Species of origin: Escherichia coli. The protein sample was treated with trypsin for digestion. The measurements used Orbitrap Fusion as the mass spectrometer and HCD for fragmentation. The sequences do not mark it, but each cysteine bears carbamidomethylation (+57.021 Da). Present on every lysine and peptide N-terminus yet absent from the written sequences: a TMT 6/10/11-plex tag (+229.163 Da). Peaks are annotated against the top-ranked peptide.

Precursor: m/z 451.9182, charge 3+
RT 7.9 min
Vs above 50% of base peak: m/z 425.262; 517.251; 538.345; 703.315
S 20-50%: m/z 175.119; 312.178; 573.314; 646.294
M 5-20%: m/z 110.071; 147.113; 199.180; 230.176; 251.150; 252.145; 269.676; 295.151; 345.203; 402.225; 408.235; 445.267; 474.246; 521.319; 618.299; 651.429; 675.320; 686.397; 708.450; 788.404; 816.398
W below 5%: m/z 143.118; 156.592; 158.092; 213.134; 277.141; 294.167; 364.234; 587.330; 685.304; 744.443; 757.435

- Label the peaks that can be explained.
  110.071: imm(H); 156.592: y(2)^2+; 158.092: y(1)-NH3; 175.119: y(1); 213.134: y(3)^2+; 251.150: internal LH; 269.676: y(4)^2+; 294.167: y(2)-H2O; 295.151: y(2)-NH3; 312.178: y(2); 364.234: internal LLH; 408.235: y(3)-NH3; 425.262: y(3); 521.319: y(4)-NH3; 538.345: y(4); 646.294: b(4); 651.429: y(5); 685.304: b(5)-H2O; 703.315: b(5); 708.450: y(6); 788.404: a(6); 816.398: b(6)

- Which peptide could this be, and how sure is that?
  DGDEGILLHR
Chance of being right: 99%
Not ruled out: none close